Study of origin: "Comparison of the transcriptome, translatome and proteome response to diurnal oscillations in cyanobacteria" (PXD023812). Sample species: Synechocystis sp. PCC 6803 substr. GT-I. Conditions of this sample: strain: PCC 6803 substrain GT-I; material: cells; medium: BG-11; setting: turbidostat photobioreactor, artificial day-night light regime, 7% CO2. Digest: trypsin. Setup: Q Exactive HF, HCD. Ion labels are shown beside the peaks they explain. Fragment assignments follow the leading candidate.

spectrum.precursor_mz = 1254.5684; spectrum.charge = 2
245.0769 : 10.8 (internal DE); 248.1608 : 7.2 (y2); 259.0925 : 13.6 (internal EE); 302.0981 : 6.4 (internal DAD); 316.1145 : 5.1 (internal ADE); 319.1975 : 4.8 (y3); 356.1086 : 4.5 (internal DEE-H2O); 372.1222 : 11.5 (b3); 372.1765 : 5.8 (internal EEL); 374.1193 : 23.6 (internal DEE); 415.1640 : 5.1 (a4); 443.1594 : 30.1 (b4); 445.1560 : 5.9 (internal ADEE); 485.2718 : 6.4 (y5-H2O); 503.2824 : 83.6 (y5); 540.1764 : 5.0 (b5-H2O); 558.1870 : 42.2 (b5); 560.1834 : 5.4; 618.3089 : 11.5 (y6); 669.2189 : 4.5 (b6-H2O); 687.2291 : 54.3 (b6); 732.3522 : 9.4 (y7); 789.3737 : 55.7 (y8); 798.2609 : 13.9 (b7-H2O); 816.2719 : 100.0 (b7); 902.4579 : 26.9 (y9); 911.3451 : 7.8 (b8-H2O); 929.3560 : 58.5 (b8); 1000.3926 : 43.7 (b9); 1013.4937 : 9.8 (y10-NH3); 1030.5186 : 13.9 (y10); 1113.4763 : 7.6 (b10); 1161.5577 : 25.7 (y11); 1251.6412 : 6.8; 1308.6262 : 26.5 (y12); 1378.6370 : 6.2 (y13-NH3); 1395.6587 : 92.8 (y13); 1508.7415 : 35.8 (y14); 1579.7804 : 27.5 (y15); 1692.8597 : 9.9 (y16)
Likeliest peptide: C[Pyro-carbamidomethyl]LDADEELAISFMQIGNDPSATK (70%)
Measured neutral mass: 2507.122 Da